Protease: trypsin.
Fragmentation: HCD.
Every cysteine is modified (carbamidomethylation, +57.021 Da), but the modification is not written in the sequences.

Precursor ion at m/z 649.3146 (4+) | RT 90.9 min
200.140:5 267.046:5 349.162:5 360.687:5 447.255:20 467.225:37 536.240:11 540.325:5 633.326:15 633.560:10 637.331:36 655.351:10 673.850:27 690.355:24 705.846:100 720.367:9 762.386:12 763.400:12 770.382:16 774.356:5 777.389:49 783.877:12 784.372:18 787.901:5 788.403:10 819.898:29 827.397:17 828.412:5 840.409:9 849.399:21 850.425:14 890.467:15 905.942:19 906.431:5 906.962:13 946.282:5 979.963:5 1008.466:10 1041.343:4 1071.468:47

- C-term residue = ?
  The residue is arginine (R).

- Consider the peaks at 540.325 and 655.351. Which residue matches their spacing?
  For a gap of 115.026, the match is aspartate (D), with residue mass 115.027.

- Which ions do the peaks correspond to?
  y3 +YER (467.23) | y5 +GI (637.33) | y6 +M[Oxidation] (784.37) | y11++ (705.85) | y12++ +I (762.39) | y13++ +D (819.90) | b5 (540.33) | b6 +D (655.35) | b7 +D (770.38) | b8 +G (827.40) | b10 +ED (1071.47) | b10++ (536.24) | b14++ (783.88) | b15++ +M (849.40) | b16++ +L (905.94) | y6-CH4SO (720.37) | y11-CH4SO++ (673.85) | y13-CH4SO++ (787.90) | a2 (200.14)

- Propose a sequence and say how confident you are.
  NLRGVDDGEDIPREMLM[Oxidation]GIYER (confident)